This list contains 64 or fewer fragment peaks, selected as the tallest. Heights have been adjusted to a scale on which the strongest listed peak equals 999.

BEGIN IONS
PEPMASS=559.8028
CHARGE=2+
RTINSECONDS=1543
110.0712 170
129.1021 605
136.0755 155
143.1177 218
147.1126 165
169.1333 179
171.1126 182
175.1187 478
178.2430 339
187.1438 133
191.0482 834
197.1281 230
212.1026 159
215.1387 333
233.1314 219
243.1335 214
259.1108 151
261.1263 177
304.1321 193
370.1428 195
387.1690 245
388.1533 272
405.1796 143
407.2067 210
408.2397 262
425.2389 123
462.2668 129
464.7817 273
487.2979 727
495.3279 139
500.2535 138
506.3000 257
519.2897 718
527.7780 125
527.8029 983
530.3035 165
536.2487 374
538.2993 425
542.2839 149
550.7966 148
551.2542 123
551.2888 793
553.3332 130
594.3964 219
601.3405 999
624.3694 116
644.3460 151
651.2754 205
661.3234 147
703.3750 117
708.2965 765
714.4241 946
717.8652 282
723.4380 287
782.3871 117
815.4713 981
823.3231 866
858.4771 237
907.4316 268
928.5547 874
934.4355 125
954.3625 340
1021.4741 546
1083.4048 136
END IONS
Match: [Carbamyl]-M[Oxidation]LTINPSKR
Confidence: 0.90
PTMs: carbamylation on the N-terminus and oxidation on M1
Molecular formula: C46H83N15O15S
Theoretical neutral mass: 1117.5914 Da
Precursor mass error: -0.3 ppm
Matched intensity: 43%
Bonds covered: 6 of 8
Source protein: Calcium/calmodulin-dependent protein kinase type II subunit alpha (CAMK2A, Q9UQM7)
Location: 251-259
Taxon: Homo sapiens
Order not fixed by the main ion series: P6-K8
Peak identities: 175.1187 -> y1; 487.2979 -> y4; 601.3405 -> y5; 714.4241 -> y6; 815.4713 -> y7; 408.2397 -> y7²⁺; 928.5547 -> y8; 464.7817 -> y8²⁺; 191.0482 -> b1; 304.1321 -> b2; 405.1796 -> b3; 387.1690 -> b3-H2O; 500.2535 -> b4-H2O; 527.8029 -> prec-CH4SO²⁺; 550.7966 -> prec-H2O²⁺; 551.2888 -> prec-NH3²⁺

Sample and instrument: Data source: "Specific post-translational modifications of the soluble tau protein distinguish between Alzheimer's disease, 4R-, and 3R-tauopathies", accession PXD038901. Sample: Homo sapiens. The sample: material: post mortem brain cortex. The protein sample was treated with trypsin for digestion. Fragment spectra were generated by HCD and measured on Orbitrap Fusion Lumos.